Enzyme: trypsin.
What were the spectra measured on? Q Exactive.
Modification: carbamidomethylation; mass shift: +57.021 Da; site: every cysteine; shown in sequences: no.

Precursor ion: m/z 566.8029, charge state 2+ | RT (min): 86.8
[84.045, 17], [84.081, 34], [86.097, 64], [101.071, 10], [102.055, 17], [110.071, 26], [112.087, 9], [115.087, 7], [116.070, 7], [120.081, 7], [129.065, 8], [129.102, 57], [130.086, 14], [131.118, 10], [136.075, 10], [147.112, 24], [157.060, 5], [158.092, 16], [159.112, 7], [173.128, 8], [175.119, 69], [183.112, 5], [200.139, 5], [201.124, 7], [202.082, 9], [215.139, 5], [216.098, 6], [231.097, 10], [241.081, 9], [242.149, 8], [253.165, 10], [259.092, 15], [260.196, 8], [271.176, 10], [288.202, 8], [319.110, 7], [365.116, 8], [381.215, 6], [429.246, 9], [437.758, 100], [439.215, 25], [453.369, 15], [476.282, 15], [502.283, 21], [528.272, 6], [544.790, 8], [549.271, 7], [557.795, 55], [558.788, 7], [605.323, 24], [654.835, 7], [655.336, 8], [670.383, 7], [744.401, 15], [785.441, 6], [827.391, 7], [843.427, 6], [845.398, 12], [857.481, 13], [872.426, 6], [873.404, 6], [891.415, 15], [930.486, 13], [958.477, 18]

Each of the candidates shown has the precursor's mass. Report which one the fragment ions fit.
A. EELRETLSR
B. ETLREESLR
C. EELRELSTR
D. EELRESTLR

Option D, EELRESTLR. The b and y ions that match come to 9 for A, 6 for B, 9 for C and 11 for D.

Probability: 99%
Assigned peaks: 84.045 [imm(E-H2O)]; 86.097 [imm(L/I)]; 102.055 [a1+]; 112.087 [imm(R-NH3)]; 158.092 [y1-NH3+]; 175.119 [y1+]; 215.139 [internal TL]; 231.097 [a2+]; 241.081 [b2-H2O+]; 259.092 [b2+]; 271.176 [y2-NH3+]; 288.202 [y2+]; 381.215 [y6++]; 429.246 [y7-NH3++]; 437.758 [y7++]; 476.282 [y4+]; 502.283 [y8++]; 528.272 [b4+]; 557.795 [p-H2O++]; 605.323 [y5+]; 744.401 [y6-NH3+]; 827.391 [b7-H2O+]; 845.398 [b7+]; 857.481 [y7-NH3+]; 930.486 [a8+]; 958.477 [b8+]